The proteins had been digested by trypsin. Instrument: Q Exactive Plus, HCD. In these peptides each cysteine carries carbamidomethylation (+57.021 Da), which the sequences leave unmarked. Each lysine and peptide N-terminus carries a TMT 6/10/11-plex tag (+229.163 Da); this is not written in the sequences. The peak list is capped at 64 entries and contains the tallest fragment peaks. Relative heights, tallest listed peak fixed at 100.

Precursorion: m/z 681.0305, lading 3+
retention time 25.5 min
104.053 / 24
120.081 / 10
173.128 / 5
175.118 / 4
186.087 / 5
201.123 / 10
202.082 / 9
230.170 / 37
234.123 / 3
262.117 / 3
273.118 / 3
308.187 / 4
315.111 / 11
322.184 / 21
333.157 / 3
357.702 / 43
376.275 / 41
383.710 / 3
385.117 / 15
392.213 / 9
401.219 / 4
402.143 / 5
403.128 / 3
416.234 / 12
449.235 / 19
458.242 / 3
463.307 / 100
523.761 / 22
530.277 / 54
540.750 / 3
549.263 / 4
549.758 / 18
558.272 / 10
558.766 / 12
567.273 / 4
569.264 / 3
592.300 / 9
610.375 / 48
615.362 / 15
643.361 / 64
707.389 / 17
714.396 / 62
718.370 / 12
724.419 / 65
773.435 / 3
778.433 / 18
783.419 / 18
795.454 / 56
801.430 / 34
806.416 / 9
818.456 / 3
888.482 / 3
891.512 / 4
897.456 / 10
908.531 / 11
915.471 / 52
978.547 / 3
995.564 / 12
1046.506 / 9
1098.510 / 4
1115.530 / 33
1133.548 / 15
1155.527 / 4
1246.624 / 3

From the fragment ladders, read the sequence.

The precursor has m/z 681.0305 and charge 3+, which gives a neutral mass of 2040.070 Da.

y-ion series, C-terminus onward, starting at 19.018 (water plus a proton):
y1 376.275: +357.257 = K(+229.16)
y2 463.307: +87.032 = S
y3 610.375: +147.068 = F
y4 724.419: +114.044 = N
y5 795.454: +71.035 = A
y6 908.531: +113.077 = L/I
y7 995.564: +87.033 = S
Delta (MH+ - last y): 1045.51 = a gap, left open

With a proton (1.007) as the starting point, the b ladder from the N-terminus reads:
b 416.234: +415.227 = a gap that could be W, or A + D, or E + G, after taking off the terminal +229.16
b 530.277: +114.043 = N
b 643.361: +113.084 = L/I
b 714.396: +71.035 = A
b 801.430: +87.034 = S
b 915.471: +114.041 = N
b 1046.506: +131.035 = M
b 1133.548: +87.042 = S
b 1246.624: +113.076 = L/I

The steps fix <415.227>NLASNMSLANFSK, where a mass stands for residues that they leave open. L = Leu or Ile.

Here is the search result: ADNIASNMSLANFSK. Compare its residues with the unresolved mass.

The gap of 415.227 is (tmt)-AD, calculated 415.227.
Whole peptide: calculated 2040.072 Da, measured 2040.070.

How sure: firm
Peak assignments: 104.053 (M immonium); 120.081 (F immonium); 173.128 (int SL-CO); 186.087 (int AN); 201.123 (int SL); 202.082 (int SN); 230.170 (cleaved tag); 234.123 (int NF-CO); 262.117 (int NF); 273.118 (int ASN); 333.157 (int ANF); 376.275 (y(1)); 416.234 (b(2)); 463.307 (y(2)); 530.277 (b(3)); 610.375 (y(3)); 615.362 (a(4)); 643.361 (b(4)); 707.389 (y(4)-NH3); 714.396 (b(5)); 724.419 (y(4)); 773.435 (a(6)); 778.433 (y(5)-NH3); 783.419 (b(6)-H2O); 795.454 (y(5)); 801.430 (b(6)); 891.512 (y(6)-NH3); 897.456 (b(7)-H2O); 908.531 (y(6)); 915.471 (b(7)); 978.547 (y(7)-NH3); 995.564 (y(7)); 1046.506 (b(8)); 1115.530 (b(9)-H2O); 1133.548 (b(9)); 1246.624 (b(10))